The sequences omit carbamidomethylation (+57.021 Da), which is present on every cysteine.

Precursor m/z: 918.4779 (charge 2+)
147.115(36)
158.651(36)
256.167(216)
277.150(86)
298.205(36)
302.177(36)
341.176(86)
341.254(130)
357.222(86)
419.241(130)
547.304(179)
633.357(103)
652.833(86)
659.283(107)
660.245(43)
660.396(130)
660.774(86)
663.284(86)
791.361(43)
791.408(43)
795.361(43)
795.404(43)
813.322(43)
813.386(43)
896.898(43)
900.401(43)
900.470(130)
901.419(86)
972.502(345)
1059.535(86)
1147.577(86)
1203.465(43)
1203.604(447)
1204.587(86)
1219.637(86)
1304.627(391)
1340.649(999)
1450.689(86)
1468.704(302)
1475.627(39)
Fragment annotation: 972.50 [y(9)+], 1059.54 [y(10)+], 1203.60 [y(12)+], 1304.63 [y(13)+], 652.83 [y(13)++], 256.17 [b(3)+], 633.36 [b(6)+], 1450.69 [y(14)-NH3+]
Assignment: AIALYTGSSPDTAVVTNR
Conf.: probable
Modifications: none
Elemental formula: C79H130N22O28
Calculated mass: 1834.9425 Da
Mass error: -0.7 ppm
Intensity explained: 33%
Cleavages seen: 5 of 17
Measured neutral mass: 1834.941 Da
Order taken from the database: A1-A3, L4-Y5, G7-S8, P10-R18

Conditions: Recorded for this sample: organism: Schwanniomyces etchellsii; strain: CECT 11406; material: yeast cells. Digested with trypsin. Data were collected on TripleTOF 6600+.